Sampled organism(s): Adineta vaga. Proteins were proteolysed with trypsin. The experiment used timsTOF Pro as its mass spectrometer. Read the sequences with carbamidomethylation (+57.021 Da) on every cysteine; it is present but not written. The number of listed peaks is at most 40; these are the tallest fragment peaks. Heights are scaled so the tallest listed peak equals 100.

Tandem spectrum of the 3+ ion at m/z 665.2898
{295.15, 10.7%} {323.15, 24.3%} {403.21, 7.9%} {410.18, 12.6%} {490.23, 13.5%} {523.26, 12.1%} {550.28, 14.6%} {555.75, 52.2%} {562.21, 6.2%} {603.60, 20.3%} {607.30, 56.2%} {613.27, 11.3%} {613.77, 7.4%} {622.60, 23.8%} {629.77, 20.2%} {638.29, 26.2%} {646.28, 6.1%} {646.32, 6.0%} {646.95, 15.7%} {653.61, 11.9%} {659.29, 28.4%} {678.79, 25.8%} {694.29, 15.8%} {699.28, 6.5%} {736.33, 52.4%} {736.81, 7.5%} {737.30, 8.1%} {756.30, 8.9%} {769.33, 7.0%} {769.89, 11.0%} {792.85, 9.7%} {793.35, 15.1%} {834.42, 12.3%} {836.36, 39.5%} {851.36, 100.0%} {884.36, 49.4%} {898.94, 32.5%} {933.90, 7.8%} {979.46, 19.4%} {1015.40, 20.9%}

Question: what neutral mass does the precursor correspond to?
Neutral mass: 1992.848 Da; formula: (m/z − 1.00728) × 3.

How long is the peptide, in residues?
A total of 18 residues.

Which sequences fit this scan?
GAGHSLDMDMKDEGFNNR
Reliability: confident, 99%
Also possible: none

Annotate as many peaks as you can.
a4 295.15; b4 323.15; y3 403.21; b5 410.18; y8^2 490.23; b6 523.26; y4 550.28; y9^2 555.75; y15^3 603.60; y5 607.30; y10^2 613.27; y16^3 622.60; b12^2 629.77; b7 638.29; y17^3 646.28; parent-H2O^3 659.29; y11^2 678.79; b13^2 694.29; y6 736.33; b8 769.33; y13^2 792.85; y13^2 M+1 793.35; y14^2 836.36; y7 851.36; b9 884.36; y8 979.46; b10 1015.40